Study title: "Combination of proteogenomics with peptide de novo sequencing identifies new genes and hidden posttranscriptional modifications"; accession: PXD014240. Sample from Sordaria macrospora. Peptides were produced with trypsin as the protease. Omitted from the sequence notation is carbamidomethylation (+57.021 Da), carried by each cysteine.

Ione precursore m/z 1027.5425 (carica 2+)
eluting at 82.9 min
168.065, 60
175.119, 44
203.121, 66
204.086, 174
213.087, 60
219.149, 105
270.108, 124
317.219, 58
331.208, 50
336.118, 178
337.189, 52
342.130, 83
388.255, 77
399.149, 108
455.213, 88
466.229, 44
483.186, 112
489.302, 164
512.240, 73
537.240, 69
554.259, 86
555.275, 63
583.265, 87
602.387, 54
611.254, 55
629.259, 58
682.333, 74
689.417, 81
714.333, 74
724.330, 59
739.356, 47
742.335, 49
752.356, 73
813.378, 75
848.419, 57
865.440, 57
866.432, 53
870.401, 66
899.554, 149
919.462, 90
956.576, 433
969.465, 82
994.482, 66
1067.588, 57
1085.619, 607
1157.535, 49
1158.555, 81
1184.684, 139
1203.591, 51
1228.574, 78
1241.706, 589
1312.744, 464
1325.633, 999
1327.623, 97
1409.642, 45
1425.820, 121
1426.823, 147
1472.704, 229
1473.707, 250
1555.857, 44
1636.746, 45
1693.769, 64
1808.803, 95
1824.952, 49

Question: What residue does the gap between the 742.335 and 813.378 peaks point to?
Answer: A gap of 71.043 fits alanine (A), residue mass 71.037.

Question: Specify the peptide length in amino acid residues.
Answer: Its length is 21 residues.

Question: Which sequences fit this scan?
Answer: MVGPDELAGVEGPLSITAAVK 99%

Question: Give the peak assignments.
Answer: [(1085.619, "y11"), (1241.706, "y13"), (1312.744, "y14"), (956.576, "y10"), (489.302, "y5"), (899.554, "y9"), (1426.823, "y15 13C"), (1184.684, "y12"), (270.108, "int. GPD"), (1425.820, "y15"), (399.149, "int. GPDE"), (455.213, "int. PDEL"), (342.130, "int. PDE"), (969.465, "b10"), (689.417, "y7"), (388.255, "y4"), (813.378, "b8"), (203.121, "a2"), (870.401, "b9"), (213.087, "int. PD"), (724.330, "b7-H2O"), (317.219, "y3"), (629.259, "b6"), (602.387, "y6"), (742.335, "b7")]